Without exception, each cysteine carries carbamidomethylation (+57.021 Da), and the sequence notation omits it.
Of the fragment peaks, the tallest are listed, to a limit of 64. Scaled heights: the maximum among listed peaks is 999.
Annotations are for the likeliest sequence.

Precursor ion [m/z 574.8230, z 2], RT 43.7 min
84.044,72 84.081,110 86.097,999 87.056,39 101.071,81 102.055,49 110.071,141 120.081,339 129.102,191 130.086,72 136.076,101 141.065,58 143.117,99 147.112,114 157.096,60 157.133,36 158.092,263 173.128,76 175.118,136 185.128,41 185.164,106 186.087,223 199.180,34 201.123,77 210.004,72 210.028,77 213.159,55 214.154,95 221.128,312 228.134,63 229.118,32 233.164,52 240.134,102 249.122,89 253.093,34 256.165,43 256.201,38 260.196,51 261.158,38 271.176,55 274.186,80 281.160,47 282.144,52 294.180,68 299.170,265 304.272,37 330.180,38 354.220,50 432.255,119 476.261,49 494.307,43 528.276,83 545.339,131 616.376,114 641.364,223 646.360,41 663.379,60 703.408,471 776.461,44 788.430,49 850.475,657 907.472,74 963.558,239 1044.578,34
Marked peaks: y1 +R 175.118 | y4 +GLS 432.255 | y5 +L 545.339 | y6 +A 616.376 | y7 +S 703.408 | y8 +F 850.475 | y9 +L 963.558 | b2 +NA 186.087 | b3 +L 299.170 | b3-18 281.160 | b3-17 282.144 | a1 87.056 | a2 158.092 | a3 271.176 | internal-AL-28 157.133 | internal-LS-28 173.128 | internal-AL 185.128 | internal-LS 201.123 | internal-LF-28 233.164 | internal-LF 261.158 | L/I immonium 86.097 | F immonium 120.081
Shortlist:
* NALFSALGLSR: very strong
Calculated mass: 1147.6350 Da | Intensity explained: 57% | Bonds covered: 7 of 10 | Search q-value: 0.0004 | From protein: Uncharacterized protein (TGGT1_208400B, S7UJV1) | Species: Toxoplasma gondii | Measured neutral mass: 1147.631 Da

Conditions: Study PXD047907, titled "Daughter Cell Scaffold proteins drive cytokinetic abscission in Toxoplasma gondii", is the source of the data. The sample is from Toxoplasma gondii GT1. The digest was prepared with trypsin. The peptides were measured on Q Exactive.